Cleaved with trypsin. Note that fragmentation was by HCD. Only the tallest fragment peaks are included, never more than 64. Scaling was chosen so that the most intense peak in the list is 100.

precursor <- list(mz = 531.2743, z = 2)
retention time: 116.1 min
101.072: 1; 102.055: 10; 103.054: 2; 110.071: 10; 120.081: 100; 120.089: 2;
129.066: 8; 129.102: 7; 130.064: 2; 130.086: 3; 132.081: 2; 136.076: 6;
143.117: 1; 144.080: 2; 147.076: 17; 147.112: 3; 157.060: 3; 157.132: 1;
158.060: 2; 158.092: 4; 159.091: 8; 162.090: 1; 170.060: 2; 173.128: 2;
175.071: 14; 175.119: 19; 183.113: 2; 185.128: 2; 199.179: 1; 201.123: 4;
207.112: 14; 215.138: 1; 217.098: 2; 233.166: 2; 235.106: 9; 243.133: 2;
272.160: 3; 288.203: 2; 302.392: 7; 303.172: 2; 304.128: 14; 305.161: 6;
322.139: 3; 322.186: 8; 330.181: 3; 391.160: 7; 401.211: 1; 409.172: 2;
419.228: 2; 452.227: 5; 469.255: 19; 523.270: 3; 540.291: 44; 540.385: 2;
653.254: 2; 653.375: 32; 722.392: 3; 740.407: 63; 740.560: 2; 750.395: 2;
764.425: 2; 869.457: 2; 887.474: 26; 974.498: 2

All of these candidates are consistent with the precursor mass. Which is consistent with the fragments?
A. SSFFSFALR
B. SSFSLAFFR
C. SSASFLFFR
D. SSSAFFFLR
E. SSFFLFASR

Candidate B: SSFSLAFFR.

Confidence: 99%
Interpreted peaks:
imm(F): 120.081
a2: 147.076
b2-H2O: 157.060
int LA-CO: 157.132
y1-NH3: 158.092
int SL-CO: 173.128
b2: 175.071
y1: 175.119
int SL-H2O: 183.113
int LA: 185.128
int SL: 201.123
int SF-CO: 207.112
int SF-H2O: 217.098
int SF: 235.106
int SLA: 272.160
b3-H2O: 304.128
y2-NH3: 305.161
b3: 322.139
y2: 322.186
b4-H2O: 391.160
b4: 409.172
int FSLA: 419.228
y3-NH3: 452.227
y3: 469.255
y4-NH3: 523.270
y4: 540.291
y5: 653.375
y6-H2O: 722.392
y6: 740.407
y7-H2O: 869.457
y7: 887.474
y8: 974.498